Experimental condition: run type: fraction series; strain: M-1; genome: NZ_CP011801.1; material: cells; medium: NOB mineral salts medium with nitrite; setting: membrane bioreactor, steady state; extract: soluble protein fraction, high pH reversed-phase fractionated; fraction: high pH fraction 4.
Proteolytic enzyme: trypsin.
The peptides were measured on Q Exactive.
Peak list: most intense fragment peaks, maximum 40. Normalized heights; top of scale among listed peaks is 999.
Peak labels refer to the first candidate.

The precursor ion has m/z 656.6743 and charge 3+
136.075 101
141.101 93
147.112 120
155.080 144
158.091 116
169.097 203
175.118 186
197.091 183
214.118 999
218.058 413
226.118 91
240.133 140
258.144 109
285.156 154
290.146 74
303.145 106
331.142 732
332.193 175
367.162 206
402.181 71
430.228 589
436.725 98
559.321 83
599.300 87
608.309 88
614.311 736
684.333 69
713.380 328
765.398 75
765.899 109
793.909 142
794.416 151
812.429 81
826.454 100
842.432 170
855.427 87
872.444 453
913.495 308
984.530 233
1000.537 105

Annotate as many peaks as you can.
147.112 → y1 +K
332.193 → y3 +GQ
559.321 → y5 +NI
872.444 → y8 +PTD
436.725 → y8++
1000.537 → y9 +K
765.398 → y14++
793.909 → y15++ +G
842.432 → y16++ +P
214.118 → b2 +VN
285.156 → b3 +A
258.144 → y2-NH3
855.427 → y8-NH3
197.091 → b2-NH3
226.118 → internal APG
367.162 → internal PGPN[Deamidated]
765.899 → y14++ isotope
794.416 → y15++ isotope

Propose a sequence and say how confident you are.
VNAPGPN[Deamidated]GFLKPTDNIGQK
ID confidence: 90%

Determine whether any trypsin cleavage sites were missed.
No missed sites.

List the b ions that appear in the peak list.
b2 and b3.

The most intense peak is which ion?
The signal at m/z 214.118 corresponds to b2, namely the first 2 residues (VN), charge 1+.